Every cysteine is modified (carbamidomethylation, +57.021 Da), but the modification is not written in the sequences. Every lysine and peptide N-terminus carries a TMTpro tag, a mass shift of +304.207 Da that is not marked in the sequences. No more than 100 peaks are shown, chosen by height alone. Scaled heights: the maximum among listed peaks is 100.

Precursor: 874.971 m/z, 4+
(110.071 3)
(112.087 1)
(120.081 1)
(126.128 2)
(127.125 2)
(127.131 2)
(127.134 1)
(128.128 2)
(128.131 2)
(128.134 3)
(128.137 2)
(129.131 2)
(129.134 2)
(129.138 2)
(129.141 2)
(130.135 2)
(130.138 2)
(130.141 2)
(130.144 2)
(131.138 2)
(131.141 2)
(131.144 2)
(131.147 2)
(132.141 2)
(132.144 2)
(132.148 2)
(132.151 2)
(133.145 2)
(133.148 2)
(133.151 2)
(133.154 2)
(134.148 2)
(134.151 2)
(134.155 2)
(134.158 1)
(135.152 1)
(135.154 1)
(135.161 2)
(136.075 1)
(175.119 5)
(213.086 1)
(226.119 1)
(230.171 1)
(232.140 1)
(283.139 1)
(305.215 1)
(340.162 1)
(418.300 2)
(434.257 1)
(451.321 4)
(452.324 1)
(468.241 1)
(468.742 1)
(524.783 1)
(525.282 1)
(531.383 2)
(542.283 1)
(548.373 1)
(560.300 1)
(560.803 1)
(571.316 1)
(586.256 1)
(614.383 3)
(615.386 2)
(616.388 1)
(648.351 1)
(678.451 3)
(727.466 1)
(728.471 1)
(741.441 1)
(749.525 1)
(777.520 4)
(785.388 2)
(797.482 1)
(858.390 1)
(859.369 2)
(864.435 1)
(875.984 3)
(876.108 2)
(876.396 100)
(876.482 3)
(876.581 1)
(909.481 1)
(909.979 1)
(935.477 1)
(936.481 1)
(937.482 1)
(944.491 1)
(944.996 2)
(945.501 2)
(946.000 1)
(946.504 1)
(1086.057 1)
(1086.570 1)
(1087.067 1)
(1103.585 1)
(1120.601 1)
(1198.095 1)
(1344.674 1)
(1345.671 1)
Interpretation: EGSSAQALALYVQHGAPANPQNFNIYK 99%
PTMs: only the fixed ones
Elemental formula: C145[13C]14H244N38[15N]4O46
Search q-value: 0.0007
Species: Homo sapiens
Residues whose order the peaks leave open: G2-Q6, L8-A16, P17-N24
Annotation: 451.321 y1, 614.383 y2, 727.466 y3, 434.257 b1, 864.435 b6, 935.477 b7, 944.491 b16 2+, 560.300 b3-H2O, 226.119 internal GAP, 283.139 internal PAN, 340.162 internal NPQ, 110.071 imm. H, 120.081 imm. F, 136.075 imm. Y, 305.215 tag ion, 126.128 tag reporter, 127.125 tag reporter, 127.131 tag reporter, 127.134 tag reporter, 128.128 tag reporter, 128.131 tag reporter, 128.134 tag reporter, 128.137 tag reporter, 129.131 tag reporter, 129.134 tag reporter, 129.138 tag reporter, 129.141 tag reporter, 130.135 tag reporter, 130.138 tag reporter, 130.141 tag reporter, 130.144 tag reporter, 131.138 tag reporter, 131.141 tag reporter, 131.144 tag reporter, 131.147 tag reporter, 132.141 tag reporter, 132.144 tag reporter, 132.148 tag reporter, 132.151 tag reporter, 133.145 tag reporter, 133.148 tag reporter, 133.151 tag reporter, 133.154 tag reporter, 134.148 tag reporter, 134.151 tag reporter, 134.155 tag reporter, 134.158 tag reporter, 135.152 tag reporter, 135.154 tag reporter, 135.161 tag reporter, 452.324 y1 13C, 615.386 y2 13C, 616.388 y2 13C2, 728.471 y3 13C, 936.481 b7 13C, 937.482 b7 13C2

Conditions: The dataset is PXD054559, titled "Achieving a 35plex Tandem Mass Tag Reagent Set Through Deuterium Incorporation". The sample originates from Homo sapiens. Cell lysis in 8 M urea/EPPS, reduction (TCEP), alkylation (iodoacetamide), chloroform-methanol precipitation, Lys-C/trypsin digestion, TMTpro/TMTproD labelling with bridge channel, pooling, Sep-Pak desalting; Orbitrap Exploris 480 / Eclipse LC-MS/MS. Sample conditions: material: cells. Proteins were subjected to digestion with trypsin. Fragmentation technique: HCD.